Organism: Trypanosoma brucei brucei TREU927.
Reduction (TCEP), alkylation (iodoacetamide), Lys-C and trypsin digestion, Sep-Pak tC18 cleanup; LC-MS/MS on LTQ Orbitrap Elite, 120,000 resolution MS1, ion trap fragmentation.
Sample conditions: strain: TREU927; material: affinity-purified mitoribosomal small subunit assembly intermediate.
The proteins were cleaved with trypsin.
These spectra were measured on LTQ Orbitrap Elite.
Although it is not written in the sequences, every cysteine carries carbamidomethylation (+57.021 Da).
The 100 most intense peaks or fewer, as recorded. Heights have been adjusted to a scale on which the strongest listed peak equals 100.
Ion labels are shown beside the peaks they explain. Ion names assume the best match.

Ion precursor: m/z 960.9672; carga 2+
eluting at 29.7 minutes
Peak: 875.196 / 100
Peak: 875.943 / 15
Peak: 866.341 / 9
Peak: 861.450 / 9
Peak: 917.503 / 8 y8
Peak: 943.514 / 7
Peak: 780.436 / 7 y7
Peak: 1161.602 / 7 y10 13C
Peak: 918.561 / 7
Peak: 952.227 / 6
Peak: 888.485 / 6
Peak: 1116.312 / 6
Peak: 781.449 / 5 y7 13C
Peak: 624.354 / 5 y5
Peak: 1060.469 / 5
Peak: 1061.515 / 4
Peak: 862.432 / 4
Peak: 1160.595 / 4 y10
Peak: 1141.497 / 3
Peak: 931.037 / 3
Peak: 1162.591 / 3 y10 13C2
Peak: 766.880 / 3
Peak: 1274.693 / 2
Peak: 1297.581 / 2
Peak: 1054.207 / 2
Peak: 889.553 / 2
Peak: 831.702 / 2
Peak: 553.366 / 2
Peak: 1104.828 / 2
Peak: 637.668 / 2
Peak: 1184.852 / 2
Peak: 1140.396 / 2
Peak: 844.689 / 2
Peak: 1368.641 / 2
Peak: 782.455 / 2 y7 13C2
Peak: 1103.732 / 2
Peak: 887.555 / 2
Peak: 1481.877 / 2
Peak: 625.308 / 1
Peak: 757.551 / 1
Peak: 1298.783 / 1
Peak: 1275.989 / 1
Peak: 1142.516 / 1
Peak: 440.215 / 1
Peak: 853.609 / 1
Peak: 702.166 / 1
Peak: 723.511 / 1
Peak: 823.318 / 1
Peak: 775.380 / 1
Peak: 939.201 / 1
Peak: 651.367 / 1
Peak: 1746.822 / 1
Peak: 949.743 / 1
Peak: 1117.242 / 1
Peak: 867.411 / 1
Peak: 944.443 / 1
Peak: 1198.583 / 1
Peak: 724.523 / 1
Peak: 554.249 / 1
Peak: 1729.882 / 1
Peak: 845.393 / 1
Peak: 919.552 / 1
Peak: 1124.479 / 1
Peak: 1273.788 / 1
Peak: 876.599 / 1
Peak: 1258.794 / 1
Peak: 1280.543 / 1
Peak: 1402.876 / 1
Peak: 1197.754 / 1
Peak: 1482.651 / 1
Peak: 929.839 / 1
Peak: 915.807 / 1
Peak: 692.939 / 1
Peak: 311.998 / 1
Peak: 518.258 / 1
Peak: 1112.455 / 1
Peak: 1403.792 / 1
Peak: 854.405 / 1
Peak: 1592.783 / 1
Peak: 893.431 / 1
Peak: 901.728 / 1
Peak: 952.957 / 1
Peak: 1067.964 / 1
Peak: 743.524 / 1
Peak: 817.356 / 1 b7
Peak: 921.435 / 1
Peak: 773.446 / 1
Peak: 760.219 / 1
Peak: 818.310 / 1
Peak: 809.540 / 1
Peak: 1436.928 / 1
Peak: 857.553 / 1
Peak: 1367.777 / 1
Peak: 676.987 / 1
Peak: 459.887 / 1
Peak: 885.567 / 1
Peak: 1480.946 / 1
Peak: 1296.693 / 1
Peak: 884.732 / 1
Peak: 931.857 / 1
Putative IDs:
#1 CVEEELGWHGVALQHR isolated at M+1 (confidence 85%)
Elemental formula: C83H126N26O25S
Calculated mass: 1918.9108 Da
Backbone bonds with an ion: 5 of 15
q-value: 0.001
Protein: Uncharacterized protein (Tb10.26.1000, Q389N4)
Taxon: Trypanosoma brucei
Neutral mass: 1919.920 Da (M+1 peak)
Order not shown by the fragments: C1-L6, G10-V11, A12-R16